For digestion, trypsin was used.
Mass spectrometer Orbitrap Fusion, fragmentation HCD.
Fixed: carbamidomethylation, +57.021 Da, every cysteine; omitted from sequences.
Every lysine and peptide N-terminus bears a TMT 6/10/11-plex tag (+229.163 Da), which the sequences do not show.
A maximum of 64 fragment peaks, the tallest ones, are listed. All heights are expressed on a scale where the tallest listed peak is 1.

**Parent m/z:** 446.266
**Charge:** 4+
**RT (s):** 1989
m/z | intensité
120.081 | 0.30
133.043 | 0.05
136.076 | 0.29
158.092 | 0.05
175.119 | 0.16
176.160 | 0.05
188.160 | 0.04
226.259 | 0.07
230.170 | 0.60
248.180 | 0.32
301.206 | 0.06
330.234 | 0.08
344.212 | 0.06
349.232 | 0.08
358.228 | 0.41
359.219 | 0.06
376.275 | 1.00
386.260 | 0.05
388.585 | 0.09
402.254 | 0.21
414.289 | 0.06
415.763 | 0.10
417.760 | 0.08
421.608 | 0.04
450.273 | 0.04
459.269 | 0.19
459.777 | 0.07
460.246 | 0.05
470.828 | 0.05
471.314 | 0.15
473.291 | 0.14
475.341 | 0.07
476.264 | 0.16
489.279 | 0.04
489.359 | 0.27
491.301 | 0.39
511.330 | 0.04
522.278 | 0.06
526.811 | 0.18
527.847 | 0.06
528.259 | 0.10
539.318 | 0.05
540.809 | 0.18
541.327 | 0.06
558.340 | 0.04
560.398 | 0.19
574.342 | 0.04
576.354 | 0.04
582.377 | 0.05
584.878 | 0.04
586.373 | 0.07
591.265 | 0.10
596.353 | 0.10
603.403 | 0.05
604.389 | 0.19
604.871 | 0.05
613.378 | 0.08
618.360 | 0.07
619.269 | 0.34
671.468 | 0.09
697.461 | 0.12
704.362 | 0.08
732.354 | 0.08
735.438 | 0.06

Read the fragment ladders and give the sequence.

The neutral mass calculated from the precursor m/z 446.266 and charge 4+ is 1781.035 Da.

y ladder as read from the C-terminus, with water plus a proton (19.018) as the base:
y1 376.275: +357.257 = K(+229.16)
y2 489.359: +113.084 = L/I
y3 560.398: +71.039 = A
y4 697.461: +137.063 = H
From the end of the y ladder to the whole peptide (MH+): 1084.58 = residues left unassigned

Here is the b series, read from the N-terminus and starting from a proton (1.007):
b1 301.206: +300.199 = A with the terminal +229.16
b2 402.254: +101.048 = T
b3 473.291: +71.037 = A
b4 574.342: +101.051 = T

Joining the ladders at b 574.342 and y 697.461: 511.25 = residues left unassigned

These singly charged ions give only part of the sequence: ATAT[511.25 Da]HALK. L is written for L/I.

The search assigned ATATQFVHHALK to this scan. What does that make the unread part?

511.25: QFVH, 511.254 by calculation
The peptide's calculated mass is 1781.035 Da.

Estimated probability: 99%
Fragment annotation:
y1 +K: 376.275
y2 +L: 489.359
y3 +A: 560.398
y4 +H: 697.461
y4^2+: 349.232
y5^2+ +H: 417.760
b1 +A: 301.206
b2 +T: 402.254
b3 +A: 473.291
b4 +T: 574.342
y8-NH3^2+: 596.353
imm(F): 120.081
cleaved tag: 230.170